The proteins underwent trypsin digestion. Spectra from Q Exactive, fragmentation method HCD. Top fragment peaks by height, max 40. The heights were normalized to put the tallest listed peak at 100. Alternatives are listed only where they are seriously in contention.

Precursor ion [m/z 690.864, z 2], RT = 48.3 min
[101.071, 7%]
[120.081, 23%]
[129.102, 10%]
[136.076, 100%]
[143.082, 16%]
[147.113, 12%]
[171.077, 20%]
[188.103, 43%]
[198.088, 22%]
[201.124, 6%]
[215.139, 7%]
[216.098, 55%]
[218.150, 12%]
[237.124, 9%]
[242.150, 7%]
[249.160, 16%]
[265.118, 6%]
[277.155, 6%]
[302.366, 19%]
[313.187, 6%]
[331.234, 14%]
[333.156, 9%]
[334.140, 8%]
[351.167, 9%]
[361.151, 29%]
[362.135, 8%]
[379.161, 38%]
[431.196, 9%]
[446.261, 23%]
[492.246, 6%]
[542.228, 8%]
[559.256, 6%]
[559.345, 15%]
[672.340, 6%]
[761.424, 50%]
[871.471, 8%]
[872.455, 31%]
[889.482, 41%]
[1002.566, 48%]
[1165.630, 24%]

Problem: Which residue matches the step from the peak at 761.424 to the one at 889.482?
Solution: The spacing comes out at 128.058. That corresponds to glutamine (Q), residue mass 128.059.

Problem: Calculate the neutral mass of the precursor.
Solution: Taking the proton mass 1.00728 off the m/z and then multiplying by 2 gives 1379.713 Da.

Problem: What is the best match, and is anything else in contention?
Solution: {"NTYLQAMIDLAK": "99%"}

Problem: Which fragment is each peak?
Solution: 101.071 [Q immonium] | 129.102 [y1-H2O] | 136.076 [Y immonium] | 147.113 [y1] | 188.103 [a2] | 198.088 [b2-H2O] | 201.124 [y2-NH3] | 216.098 [b2] | 218.150 [y2] | 237.124 [int. TY-CO] | 242.150 [int. LQ] | 249.160 [int. YL-CO] | 265.118 [int. TY] | 277.155 [int. YL] | 313.187 [int. LQA] | 331.234 [y3] | 351.167 [a3] | 361.151 [b3-H2O] | 362.135 [b3-NH3] | 379.161 [b3] | 431.196 [int. AMID] | 446.261 [y4] | 492.246 [b4] | 559.345 [y5] | 761.424 [y7] | 871.471 [y8-H2O] | 872.455 [y8-NH3] | 889.482 [y8] | 1002.566 [y9] | 1165.630 [y10]

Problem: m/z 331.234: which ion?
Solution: The peak at m/z 331.234 is y3: the last 3 residues (LAK), charge 1+.

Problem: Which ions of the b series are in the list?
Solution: b2, b3 and b4.

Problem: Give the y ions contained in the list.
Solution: y1, y2, y3, y4, y5, y7, y8, y9 and y10.